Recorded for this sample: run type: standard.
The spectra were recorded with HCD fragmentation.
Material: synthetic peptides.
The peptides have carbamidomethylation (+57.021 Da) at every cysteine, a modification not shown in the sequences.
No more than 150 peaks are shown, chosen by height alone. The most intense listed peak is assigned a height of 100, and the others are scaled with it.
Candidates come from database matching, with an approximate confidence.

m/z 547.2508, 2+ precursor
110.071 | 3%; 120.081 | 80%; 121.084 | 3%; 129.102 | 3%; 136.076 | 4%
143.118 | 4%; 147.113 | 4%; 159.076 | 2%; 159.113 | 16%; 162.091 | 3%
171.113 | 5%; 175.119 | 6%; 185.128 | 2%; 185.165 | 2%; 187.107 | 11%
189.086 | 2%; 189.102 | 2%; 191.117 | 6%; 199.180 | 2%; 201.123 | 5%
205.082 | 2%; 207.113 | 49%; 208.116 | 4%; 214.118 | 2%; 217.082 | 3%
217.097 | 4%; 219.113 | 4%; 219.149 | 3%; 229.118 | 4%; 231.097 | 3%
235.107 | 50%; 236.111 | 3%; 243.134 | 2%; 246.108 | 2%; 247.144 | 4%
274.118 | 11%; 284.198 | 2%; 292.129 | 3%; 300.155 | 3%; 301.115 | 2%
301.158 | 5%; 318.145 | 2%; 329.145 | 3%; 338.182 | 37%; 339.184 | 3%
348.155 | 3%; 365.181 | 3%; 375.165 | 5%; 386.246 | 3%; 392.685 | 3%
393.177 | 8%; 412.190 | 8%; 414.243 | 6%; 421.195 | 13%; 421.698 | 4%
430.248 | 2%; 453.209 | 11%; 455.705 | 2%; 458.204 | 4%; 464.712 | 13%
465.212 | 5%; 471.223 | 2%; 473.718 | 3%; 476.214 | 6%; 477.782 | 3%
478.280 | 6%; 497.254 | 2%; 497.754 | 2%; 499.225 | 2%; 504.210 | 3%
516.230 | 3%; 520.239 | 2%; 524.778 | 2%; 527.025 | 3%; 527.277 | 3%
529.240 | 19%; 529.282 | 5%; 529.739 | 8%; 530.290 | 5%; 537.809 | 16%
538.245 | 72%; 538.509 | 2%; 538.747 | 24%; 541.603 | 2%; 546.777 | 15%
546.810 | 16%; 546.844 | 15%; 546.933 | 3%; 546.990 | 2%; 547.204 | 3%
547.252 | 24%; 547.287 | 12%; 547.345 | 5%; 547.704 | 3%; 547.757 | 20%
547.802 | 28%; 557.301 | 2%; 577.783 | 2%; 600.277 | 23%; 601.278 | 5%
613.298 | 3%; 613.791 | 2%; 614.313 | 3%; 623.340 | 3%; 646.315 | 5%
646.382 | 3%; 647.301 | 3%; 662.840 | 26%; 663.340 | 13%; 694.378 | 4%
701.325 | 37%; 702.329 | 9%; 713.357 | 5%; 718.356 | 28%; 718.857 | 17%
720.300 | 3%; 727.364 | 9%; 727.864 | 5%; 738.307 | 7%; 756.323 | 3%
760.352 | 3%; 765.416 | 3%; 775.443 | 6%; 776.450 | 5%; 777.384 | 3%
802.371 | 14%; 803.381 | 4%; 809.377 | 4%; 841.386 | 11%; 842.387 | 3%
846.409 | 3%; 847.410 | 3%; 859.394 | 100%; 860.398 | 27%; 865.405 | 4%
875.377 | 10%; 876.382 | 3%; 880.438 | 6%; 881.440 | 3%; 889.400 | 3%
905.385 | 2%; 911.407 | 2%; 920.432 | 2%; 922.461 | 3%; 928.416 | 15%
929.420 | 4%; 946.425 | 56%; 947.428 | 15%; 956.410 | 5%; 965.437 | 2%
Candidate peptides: {"FSGTTFDYR": 0.99}
Share of listed intensity explained: 58%
Cleavages seen: 8 of 8
Observed mass: 1092.487 Da
Order not fixed by the main ion series: none
Identified fragments: 120.081 [imm(F)]; 121.084 [imm(F) 13C]; 136.076 [imm(Y)]; 159.076 [int(GT)]; 175.119 [y1]; 207.113 [a2]; 208.116 [a2 13C]; 217.097 [b2-H2O]; 235.107 [b2]; 236.111 [b2 13C]; 246.108 [int(SGT)]; 274.118 [b3-H2O]; 292.129 [b3]; 338.182 [y2]; 339.184 [y2 13C]; 365.181 [a4]; 375.165 [b4-H2O]; 392.685 [y6-H2O²⁺]; 393.177 [b4]; 421.195 [y7-H2O²⁺]; 421.698 [y7-H2O²⁺ 13C]; 453.209 [y3]; 464.712 [y8-H2O²⁺]; 465.212 [y8-H2O²⁺ 13C]; 473.718 [y8²⁺]; 476.214 [b5-H2O]; 538.245 [precursor-H2O²⁺]; 538.747 [precursor-H2O²⁺ 13C]; 547.252 [precursor²⁺]; 600.277 [y4]; 601.278 [y4 13C]; 701.325 [y5]; 702.329 [y5 13C]; 738.307 [b7-H2O]; 756.323 [b7]; 802.371 [y6]; 803.381 [y6 13C]; 841.386 [y7-H2O]; 842.387 [y7-H2O 13C]; 859.394 [y7]; 860.398 [y7 13C]; 928.416 [y8-H2O]; 929.420 [y8-H2O 13C]; 946.425 [y8]; 947.428 [y8 13C]